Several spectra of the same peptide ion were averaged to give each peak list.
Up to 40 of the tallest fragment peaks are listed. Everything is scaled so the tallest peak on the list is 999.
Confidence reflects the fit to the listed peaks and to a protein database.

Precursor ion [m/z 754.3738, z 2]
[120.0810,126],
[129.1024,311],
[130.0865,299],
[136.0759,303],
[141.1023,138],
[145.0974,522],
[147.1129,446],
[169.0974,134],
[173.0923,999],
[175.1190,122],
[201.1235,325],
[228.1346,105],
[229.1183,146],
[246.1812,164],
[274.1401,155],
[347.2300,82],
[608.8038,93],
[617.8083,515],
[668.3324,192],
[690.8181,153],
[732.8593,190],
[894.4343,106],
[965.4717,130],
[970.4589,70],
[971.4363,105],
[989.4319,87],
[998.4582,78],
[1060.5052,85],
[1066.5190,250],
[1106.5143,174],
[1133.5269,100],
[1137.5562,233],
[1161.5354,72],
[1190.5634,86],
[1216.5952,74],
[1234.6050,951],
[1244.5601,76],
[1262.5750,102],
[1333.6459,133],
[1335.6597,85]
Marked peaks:
- F immonium, 120.0810
- Y immonium, 136.0759
- a2, 145.0974
- y1, 169.0974
- b2, 173.0923
- TV internal, 201.1235
- b3, 274.1401
- y11-H2O++, 608.8038
- y11++, 617.8083
- y12++, 668.3324
- y7, 894.4343
- y8, 965.4717
- y9, 1066.5190
- y10, 1137.5562
- y11-H2O, 1216.5952
- y11, 1234.6050
- y12, 1335.6597
Possible identities:
1) TATPATASQFYTVK and a sodium ion in place of a proton (+21.982 Da), position not fixed by the fragments [0.99]
Protein: Potassium binding protein Kbp (kbp, P0ADE6)
Species: Escherichia coli

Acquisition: The biological source of the sample is Escherichia coli. These are HCD spectra.